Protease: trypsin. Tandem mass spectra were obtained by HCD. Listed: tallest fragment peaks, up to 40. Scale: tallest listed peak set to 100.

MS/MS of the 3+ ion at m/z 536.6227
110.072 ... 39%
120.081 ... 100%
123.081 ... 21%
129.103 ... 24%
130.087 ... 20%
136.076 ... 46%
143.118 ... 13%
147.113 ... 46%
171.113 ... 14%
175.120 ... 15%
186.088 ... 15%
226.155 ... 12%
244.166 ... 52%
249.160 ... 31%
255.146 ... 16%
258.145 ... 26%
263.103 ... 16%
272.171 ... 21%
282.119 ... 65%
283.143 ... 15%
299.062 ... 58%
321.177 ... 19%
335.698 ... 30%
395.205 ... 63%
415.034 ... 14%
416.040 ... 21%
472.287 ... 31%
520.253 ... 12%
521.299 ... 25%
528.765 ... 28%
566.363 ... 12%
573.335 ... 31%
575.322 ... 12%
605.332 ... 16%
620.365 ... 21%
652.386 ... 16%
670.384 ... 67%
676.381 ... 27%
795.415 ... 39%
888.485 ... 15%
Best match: (cam)-SHIPLAFDPTSIPR 0.50 / SH(cam)IPLAFDPTSIPR 0.20 / something else 0.30
Labelled peaks (first sequence): 110.072 [Imm-H] | 120.081 [Imm-F] | 175.120 [y1] | 255.146 [y2-17] | 263.103 [internal-FD] | 272.171 [y2] | 282.119 [b2] | 335.698 [y6^2+] | 395.205 [b3] | 472.287 [y4] | 573.335 [y5] | 605.332 [b5] | 652.386 [y6-18] | 670.384 [y6] | 676.381 [b6]